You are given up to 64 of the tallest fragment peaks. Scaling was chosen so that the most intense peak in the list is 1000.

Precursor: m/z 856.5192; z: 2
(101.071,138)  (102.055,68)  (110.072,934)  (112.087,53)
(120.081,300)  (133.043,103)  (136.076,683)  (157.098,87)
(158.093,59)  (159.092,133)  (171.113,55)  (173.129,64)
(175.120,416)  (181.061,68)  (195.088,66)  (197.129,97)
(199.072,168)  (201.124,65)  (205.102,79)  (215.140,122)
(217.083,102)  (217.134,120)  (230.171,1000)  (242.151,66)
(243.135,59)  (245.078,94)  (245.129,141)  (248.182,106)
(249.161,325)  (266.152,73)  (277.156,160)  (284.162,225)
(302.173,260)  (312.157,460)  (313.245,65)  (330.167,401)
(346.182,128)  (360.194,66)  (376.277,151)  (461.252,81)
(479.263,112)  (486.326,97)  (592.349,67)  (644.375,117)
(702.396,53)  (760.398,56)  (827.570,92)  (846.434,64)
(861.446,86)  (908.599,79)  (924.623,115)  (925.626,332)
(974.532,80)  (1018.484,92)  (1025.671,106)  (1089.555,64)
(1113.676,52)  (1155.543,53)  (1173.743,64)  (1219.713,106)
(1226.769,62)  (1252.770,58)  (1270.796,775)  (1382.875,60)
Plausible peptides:
1) (+42.01)-SSILPFTPPVVK(+229.16)R (0.99)
Modified residues: acetylation on the N-terminus and a TMT 6/10/11-plex tag on K12 | Formula: C78[13C]4H135N18[15N]O20 | Precursor mass error: +0.2 ppm | Intensity explained: 35% | Backbone bonds with an ion: 6 of 12 | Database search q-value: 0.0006 | Measured neutral mass: 1711.024 Da
Identified fragments: 175.120: y_1 | 827.570: y_5 | 924.623: y_6 | 1025.671: y_7 | 1382.875: y_10 | 217.083: b_2 | 330.167: b_3 | 158.093: y_1-NH3 | 1252.770: y_9-NH3 | 199.072: b_2-H2O | 312.157: b_3-H2O | 102.055: a_1 | 302.173: a_3 | 112.087: immonium R-NH3 | 120.081: immonium F | 230.171: whole tag

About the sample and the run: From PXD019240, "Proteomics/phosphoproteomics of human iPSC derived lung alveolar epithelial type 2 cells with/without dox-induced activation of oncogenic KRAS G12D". The sample analysed here came from Homo sapiens. Experimental condition: strain: iPSC line with NKX2-1 GFP and SFTPC tdTomato reporters; material: iPSC-derived alveolar epithelial type 2 cells; genotype: doxycycline-inducible KRAS G12D in AAVS1; extract: whole proteome; tmt mix: doxycycline vs vehicle. Proteolytic enzyme: trypsin. Acquisition instrument: Q Exactive HF-X. Fragments with a clear isotope pattern were recalculated as singly charged ions.